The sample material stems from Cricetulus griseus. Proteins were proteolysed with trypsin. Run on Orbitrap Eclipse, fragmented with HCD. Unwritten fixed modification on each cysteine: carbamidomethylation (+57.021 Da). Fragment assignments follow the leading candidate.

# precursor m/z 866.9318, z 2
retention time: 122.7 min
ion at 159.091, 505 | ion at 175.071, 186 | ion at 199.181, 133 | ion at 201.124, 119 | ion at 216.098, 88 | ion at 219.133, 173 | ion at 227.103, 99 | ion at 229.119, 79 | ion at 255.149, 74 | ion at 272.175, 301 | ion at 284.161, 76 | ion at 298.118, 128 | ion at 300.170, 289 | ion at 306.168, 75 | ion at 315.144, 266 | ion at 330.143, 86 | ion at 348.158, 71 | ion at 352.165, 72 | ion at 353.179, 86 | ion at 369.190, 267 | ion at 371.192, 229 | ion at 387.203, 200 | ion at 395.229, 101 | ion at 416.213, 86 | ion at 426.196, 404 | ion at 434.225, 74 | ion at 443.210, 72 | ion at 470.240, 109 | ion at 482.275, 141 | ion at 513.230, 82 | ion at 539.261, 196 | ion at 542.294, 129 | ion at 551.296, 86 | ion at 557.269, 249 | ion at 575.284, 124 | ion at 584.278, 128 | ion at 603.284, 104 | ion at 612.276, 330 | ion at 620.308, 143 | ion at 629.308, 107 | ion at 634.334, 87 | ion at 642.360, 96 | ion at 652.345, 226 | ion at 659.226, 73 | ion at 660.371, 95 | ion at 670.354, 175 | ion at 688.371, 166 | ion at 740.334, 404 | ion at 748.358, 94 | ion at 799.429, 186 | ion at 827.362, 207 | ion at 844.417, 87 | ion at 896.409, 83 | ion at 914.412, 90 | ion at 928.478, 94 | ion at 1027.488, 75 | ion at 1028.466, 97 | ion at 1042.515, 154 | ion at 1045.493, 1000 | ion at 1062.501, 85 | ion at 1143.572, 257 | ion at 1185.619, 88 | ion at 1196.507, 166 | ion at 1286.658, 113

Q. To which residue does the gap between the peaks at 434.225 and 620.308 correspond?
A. Observed difference: 186.083. Matching residue: tryptophan (W). Residue mass: 186.079.

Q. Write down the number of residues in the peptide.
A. Residues: 15.

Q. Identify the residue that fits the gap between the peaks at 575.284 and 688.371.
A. Measured gap 113.087 versus residue mass 113.084: a match to leucine or isoleucine (L/I).

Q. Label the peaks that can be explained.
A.
- y9, 1045.493
- immonium W, 159.091
- internal PEAQWQ, 740.334
- internal PEAQ, 426.196
- internal PEAQW, 612.276
- a2, 272.175
- b2, 300.170
- b3-18, 369.190
- internal QW, 315.144
- b5-18, 557.269
- b3, 387.203
- internal SS, 175.071
- b6-18, 670.354
- y2, 219.133
- b6, 688.371
- y5, 620.308
- b5, 575.284
- y2-18, 201.124
- b4-18, 470.240
- y5-17, 603.284
- internal PE, 227.103
- y9-17, 1028.466
- a6, 660.371
- y6, 748.358
- internal QS, 216.098
- y4-18, 416.213
- y3, 306.168
- y9-18, 1027.488
- y4, 434.225

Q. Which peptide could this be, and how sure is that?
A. WLSTSIPEAQWQSSL, 0.99